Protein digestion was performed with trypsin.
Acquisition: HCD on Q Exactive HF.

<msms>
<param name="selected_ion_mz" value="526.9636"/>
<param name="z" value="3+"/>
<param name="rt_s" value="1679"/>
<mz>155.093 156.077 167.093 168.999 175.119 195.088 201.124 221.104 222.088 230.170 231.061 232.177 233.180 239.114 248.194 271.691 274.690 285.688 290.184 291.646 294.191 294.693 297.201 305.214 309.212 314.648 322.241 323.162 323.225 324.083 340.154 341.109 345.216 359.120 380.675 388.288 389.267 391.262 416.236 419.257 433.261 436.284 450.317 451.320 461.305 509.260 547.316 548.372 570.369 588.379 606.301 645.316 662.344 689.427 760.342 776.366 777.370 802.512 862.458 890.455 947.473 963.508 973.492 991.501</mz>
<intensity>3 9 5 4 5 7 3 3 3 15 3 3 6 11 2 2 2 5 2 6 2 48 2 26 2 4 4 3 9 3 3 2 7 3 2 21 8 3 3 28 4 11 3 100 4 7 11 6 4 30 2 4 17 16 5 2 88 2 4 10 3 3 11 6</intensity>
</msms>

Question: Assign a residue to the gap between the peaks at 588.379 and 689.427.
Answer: It works out to 101.048, which fits threonine (T) (residue mass 101.048).

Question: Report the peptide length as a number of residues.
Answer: 8 residues.

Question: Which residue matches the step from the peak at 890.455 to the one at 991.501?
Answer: Subtraction gives 101.046, which matches the residue mass of threonine (T) (101.048).

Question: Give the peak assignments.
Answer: 451.320 y1 +K(tmtpro), 588.379 y2 +H, 294.693 y2^2+, 689.427 y3 +T, 345.216 y3^2+, 802.512 y4 +L, 419.257 b1 +(tmtpro)-N, 547.316 b2 +Q, 662.344 b3 +D, 777.370 b4 +D, 890.455 b5 +L, 991.501 b6 +T, 570.369 y2-H2O, 645.316 b3-NH3, 760.342 b4-NH3, 973.492 b6-H2O, 391.262 a1, 862.458 a5, 963.508 a6, 221.104 int(TH-H2O), 231.061 int(DD), 239.114 int(TH), 359.120 int(QDD), 305.214 tag ion

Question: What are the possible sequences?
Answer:
1) (tmtpro)-NQDDLTHK(tmtpro) [very strong]